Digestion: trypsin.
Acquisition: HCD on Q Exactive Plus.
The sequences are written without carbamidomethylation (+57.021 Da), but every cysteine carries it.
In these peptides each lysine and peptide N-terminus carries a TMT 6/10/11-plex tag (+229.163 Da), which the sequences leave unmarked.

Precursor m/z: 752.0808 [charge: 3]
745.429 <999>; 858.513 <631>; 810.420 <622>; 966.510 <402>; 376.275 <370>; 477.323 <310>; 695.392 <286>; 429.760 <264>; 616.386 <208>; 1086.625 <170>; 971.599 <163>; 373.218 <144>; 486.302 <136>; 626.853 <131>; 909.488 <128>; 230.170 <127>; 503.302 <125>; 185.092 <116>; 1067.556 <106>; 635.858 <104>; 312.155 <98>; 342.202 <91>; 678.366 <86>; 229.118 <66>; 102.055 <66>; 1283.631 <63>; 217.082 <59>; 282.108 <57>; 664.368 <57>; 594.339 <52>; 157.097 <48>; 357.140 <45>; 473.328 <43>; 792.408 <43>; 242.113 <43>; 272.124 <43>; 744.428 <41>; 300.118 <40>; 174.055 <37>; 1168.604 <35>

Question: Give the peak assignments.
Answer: 376.275 = y(1) | 477.323 = y(2) | 695.392 = y(3) | 810.420 = y(4) | 909.488 = y(5) | 966.510 = y(6) | 1067.556 = y(7) | 1168.604 = y(8) | 1283.631 = y(9) | 503.302 = b(3) | 616.386 = b(4) | 745.429 = b(5) | 858.513 = b(6) | 971.599 = b(7) | 1086.625 = b(8) | 678.366 = y(3)-NH3 | 792.408 = y(4)-H2O | 157.097 = GV internal | 217.082 = DT internal | 229.118 = LD internal | 272.124 = GVD internal | 342.202 = ILD internal | 102.055 = immonium E | 230.170 = tag ion

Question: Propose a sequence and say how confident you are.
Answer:
1) TTALEILDTTGVDW[Dioxidation]TK, 90%

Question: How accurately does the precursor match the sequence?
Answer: Calculation gives m/z 752.0788, hence an error of +2.7 ppm.

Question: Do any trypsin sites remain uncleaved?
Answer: None were missed.

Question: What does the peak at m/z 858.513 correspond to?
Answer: The ion b(6) gives the peak at m/z 858.513; it corresponds to the first 6 residues (TTALEI), charge 1+.